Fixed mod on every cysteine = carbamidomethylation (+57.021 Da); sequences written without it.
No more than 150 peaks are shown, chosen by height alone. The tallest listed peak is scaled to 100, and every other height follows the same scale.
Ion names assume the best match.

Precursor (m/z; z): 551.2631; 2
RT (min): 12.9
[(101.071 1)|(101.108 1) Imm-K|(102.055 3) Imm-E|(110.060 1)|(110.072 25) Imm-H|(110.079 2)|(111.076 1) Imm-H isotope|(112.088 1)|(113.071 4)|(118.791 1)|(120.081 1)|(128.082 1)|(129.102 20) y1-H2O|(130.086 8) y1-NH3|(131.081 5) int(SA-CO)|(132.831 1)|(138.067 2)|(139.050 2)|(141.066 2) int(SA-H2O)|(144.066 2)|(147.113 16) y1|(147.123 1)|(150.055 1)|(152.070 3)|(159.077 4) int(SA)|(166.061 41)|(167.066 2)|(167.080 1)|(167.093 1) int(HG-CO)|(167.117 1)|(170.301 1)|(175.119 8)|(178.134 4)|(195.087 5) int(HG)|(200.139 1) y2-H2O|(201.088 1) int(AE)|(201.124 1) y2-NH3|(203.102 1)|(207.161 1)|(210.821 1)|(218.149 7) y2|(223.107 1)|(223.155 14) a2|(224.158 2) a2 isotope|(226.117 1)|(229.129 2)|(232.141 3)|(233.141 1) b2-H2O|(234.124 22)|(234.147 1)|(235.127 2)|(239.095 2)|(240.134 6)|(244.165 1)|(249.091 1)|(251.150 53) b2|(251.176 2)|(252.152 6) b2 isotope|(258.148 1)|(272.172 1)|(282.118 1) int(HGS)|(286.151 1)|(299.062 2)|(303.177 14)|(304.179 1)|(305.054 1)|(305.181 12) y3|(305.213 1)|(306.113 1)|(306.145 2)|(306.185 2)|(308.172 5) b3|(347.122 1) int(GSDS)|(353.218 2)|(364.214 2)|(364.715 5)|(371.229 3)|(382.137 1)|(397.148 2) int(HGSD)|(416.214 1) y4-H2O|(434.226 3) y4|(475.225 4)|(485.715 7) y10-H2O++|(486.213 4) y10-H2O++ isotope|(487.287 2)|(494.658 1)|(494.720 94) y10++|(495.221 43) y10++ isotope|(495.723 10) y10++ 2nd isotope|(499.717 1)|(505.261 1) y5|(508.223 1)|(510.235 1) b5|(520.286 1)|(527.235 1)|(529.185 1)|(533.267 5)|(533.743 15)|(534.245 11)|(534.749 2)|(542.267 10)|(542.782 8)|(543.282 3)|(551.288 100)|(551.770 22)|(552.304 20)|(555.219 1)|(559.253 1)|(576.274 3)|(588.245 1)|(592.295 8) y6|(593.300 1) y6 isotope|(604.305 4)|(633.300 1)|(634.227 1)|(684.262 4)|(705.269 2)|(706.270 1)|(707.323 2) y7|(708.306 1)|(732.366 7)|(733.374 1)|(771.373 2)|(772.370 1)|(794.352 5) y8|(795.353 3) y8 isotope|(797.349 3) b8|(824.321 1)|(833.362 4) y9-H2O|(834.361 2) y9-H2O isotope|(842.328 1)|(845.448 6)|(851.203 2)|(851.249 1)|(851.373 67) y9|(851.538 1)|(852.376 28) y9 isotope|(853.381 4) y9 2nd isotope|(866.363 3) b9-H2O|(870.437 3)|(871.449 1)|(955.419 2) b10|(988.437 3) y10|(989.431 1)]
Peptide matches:
* IHGSDSAESAK (almost certain)
Monoisotopic mass: 1100.5098 Da; Error: +1.7 ppm; Bond coverage: 10 of 10; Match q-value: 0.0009; Observed mass: 1100.512 Da; Order taken from the database: none

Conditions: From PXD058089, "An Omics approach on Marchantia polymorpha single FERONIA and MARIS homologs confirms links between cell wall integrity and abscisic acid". In terms of species, the sample is from Marchantia polymorpha. Experimental condition: run type: fraction series; material: thallus with rhizoids; pooled conditions: Tak-1, Tak-2, Mpfer-1, Mpmri-1; extract: strong cation exchange fractionation; fraction: SCX fraction 7. Enzyme: trypsin. Run on Q Exactive Plus, fragmented with HCD.